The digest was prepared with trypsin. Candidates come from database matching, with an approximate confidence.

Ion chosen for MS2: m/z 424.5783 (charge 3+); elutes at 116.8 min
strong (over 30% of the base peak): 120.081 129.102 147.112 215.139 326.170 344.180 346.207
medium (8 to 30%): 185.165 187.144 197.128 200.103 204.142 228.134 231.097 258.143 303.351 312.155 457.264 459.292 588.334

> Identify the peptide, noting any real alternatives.
#1 LTELLNEIAQK (confidence 0.99)

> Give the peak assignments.
| m/z | ion |
|---|---|
| 129.10 | y1-H2O |
| 147.11 | y1 |
| 187.14 | a2 |
| 197.13 | b2-H2O |
| 200.10 | internal-AQ |
| 215.14 | b2 |
| 228.13 | internal-LN |
| 231.10 | internal-TE |
| 258.14 | y2-NH3 |
| 326.17 | b3-H2O |
| 344.18 | b3 |
| 346.21 | y3 |
| 457.26 | b4 |
| 459.29 | y4 |
| 588.33 | y5 |

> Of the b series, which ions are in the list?
b2, b3 and b4.

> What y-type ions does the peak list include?
y1, y3, y4 and y5.

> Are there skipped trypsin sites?
No site was missed.